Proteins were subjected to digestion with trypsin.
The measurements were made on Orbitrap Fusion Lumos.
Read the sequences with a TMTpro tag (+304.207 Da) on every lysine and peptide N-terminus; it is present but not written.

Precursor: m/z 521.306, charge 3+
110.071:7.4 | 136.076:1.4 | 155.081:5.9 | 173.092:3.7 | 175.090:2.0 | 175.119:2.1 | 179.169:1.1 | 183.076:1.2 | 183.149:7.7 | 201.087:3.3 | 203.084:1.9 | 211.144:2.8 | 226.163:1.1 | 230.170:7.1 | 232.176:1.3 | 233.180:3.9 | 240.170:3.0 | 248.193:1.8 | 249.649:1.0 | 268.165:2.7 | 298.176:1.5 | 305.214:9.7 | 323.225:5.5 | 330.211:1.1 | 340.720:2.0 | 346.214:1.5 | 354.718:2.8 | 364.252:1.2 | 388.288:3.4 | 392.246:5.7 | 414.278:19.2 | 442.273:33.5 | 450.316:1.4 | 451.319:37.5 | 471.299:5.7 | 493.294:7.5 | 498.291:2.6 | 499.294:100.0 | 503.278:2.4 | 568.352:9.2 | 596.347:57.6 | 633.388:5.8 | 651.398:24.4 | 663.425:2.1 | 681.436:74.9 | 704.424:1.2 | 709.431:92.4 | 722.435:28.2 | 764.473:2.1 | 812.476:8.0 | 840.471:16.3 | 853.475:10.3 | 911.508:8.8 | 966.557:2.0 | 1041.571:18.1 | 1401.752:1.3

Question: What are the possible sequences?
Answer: HGPLMAEAK
Estimated probability: 99%

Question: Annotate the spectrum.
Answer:
  451.319 y1
  226.163 y1²⁺
  651.398 y3
  722.435 y4
  853.475 y5
  966.557 y6
  442.273 b1
  499.294 b2
  596.347 b3
  709.431 b4
  840.471 b5
  911.508 b6
  633.388 y3-H2O
  704.424 y4-H2O
  346.214 b4-H2O²⁺
  414.278 a1
  471.299 a2
  568.352 a3
  681.436 a4
  812.476 a5
  155.081 internal GP
  173.092 internal AE-CO
  175.090 internal MA-CO
  183.076 internal AE-H2O
  183.149 internal PL-CO
  201.087 internal AE
  203.084 internal MA
  211.144 internal PL
  268.165 internal GPL
  110.071 imm(H)
  305.214 cleaved tag

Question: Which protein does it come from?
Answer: Tenascin XB (Tnxb, A0A5F8MPH8), residues 1367 to 1375; it is shared, with other genes numbering 1.

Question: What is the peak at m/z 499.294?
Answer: The m/z 499.294 peak is b2, meaning the first 2 residues (HG), charge 1+.